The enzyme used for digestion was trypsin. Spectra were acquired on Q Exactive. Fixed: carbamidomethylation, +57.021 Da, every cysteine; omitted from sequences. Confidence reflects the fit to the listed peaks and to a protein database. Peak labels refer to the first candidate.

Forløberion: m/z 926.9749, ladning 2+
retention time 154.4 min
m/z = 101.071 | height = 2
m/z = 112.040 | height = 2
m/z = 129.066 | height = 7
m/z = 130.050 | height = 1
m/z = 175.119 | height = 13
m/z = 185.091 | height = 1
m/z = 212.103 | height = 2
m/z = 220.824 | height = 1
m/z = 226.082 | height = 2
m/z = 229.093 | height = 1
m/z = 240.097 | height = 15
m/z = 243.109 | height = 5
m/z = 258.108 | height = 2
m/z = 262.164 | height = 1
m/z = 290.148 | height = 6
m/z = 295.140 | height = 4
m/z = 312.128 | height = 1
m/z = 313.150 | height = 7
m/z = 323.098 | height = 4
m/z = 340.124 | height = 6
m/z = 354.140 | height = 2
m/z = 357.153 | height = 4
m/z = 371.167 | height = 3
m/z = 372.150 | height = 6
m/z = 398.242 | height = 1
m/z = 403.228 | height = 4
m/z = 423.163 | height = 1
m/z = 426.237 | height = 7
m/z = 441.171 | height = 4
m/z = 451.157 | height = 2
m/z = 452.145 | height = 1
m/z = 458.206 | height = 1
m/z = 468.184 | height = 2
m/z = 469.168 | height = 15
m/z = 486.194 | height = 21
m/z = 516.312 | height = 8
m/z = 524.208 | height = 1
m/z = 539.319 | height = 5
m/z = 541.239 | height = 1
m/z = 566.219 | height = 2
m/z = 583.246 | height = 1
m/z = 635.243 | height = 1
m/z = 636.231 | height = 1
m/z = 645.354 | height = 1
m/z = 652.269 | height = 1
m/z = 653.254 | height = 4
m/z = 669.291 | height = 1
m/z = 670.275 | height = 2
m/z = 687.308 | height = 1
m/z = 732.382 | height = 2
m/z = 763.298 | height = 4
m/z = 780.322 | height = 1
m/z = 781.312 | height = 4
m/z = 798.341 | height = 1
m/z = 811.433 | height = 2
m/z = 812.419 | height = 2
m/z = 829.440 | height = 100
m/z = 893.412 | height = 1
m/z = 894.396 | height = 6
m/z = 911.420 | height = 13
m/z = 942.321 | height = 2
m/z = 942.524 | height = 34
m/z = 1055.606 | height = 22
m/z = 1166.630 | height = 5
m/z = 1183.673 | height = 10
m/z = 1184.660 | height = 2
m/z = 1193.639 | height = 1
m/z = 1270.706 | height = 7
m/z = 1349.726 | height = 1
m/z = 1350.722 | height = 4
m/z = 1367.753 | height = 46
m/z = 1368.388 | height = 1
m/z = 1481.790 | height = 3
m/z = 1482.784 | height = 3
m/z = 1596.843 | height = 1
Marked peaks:
ion	m/z
y1+	175.12
y2+	290.15
y3+	403.23
y4+	516.31
y5+	645.35
y6+	732.38
y7+	829.44
y8+	942.52
y9+	1055.61
y10+	1183.67
y11+	1270.71
y12+	1367.75
y13+	1481.79
b1+	130.05
b2+	258.11
b3+	372.15
b4+	486.19
b5+	583.25
b6+	670.28
b7+	798.34
b8+	911.42
y7-H2O+	811.43
y7-NH3+	812.42
y10-NH3+	1166.63
y12-H2O+	1349.73
y12-NH3+	1350.72
b2-H2O+	240.10
b3-H2O+	354.14
b4-H2O+	468.18
b4-NH3+	469.17
b5-NH3+	566.22
b6-H2O+	652.27
b6-NH3+	653.25
b7-H2O+	780.32
b7-NH3+	781.31
b8-H2O+	893.41
b8-NH3+	894.40
internal PS	185.09
internal NP	212.10
internal NN	229.09
internal QN	243.11
internal PSQ-H2O	295.14
internal PSQ	313.15
internal QNN	357.15
internal PSQL	426.24
internal PSQLL	539.32
imm Q	101.07
y13+ M+1	1482.78
Ranking:
- [Acetyl]-SQNNPSQLLPSELIDR (prob. 99%)
Formula: C78H129N23O29; Monoisotopic mass: 1851.9327 Da; Error: +1.4 ppm; Bonds covered: 15 of 15; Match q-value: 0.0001; Precursor neutral mass: 1851.935 Da; Order not shown by the fragments: none